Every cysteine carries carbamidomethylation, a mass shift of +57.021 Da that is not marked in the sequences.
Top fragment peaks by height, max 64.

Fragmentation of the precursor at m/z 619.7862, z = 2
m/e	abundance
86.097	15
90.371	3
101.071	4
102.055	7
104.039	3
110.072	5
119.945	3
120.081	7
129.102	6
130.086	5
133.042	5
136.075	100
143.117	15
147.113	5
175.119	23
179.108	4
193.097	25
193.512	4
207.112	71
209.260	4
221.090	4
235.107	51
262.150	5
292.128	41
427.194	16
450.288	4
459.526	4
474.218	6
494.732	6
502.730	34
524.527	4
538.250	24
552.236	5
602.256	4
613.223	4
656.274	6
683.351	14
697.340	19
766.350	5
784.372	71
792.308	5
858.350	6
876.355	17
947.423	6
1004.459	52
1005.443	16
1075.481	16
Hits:
1) YAGYSSCFRK, probability 99%
Mods: only the fixed ones; Molecular formula: C55H79N15O16S; Theoretical neutral mass: 1237.5550 Da; Mass error: +2.3 ppm; Bond coverage: 7 of 9; Source protein: serine--tRNA ligase (TGGT1_251690, S7WG10); Neutral mass: 1237.558 Da
Marked peaks:
ion	m/z
imm(F)	120.081
y1-18	129.102
y1-17	130.086
imm(C(cam))	133.042
imm(Y)	136.075
y1	147.113
int. GY-28	193.097
a2	207.112
int. GY	221.090
b2	235.107
b3	292.128
y3	450.288
y7(2+)	474.218
y8(2+)	502.730
y9(2+)	538.250
y5	697.340
y6-18	766.350
y6	784.372
y7	947.423
y8	1004.459
y9	1075.481

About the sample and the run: In terms of species, the sample is from Toxoplasma gondii GT1. Toxoplasma gondii tachyzoites with the rhoptry kinase RON13 knocked down were compared with parental parasites. RON4 was immunoprecipitated and analysed by mass spectrometry to study the RON complex. The study aims to show how RON13 affects phosphorylation and invasion. Digestion enzyme: trypsin. MS used: Q Exactive Plus.